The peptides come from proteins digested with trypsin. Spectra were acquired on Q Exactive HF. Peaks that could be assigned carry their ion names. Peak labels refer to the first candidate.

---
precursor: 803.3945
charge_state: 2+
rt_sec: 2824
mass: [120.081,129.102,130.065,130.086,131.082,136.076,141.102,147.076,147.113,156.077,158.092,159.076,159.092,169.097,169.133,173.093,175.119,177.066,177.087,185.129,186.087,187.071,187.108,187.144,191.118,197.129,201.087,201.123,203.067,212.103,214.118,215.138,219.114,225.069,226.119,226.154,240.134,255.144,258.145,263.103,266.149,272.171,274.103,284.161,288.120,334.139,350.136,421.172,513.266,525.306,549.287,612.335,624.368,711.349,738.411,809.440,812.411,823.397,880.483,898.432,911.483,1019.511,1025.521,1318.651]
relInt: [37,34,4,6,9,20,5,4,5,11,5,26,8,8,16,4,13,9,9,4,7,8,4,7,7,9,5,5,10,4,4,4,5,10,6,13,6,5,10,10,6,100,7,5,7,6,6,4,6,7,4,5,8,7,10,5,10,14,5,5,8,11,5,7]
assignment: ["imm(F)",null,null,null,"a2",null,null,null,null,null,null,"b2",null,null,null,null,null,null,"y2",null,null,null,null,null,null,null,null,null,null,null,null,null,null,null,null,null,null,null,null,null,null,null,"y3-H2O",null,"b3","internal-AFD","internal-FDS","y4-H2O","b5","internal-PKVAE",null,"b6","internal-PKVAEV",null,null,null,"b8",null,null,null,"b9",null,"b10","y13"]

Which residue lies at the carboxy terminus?
A = alanine.

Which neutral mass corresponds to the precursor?
Using (m/z − 1.00728) × 2, the mass is 1604.774 Da.

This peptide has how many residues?
It has 16 residues.

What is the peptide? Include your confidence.
SAEPKVAEVNAAFDSA, probability 99%

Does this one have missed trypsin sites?
missed=1; after K5.

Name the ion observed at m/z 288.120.
Peak at m/z 288.120, assigned b3: the first 3 residues (SAE), charge 1+.

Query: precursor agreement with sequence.
The calculated m/z comes out at 803.3914, for an error of +3.9 ppm.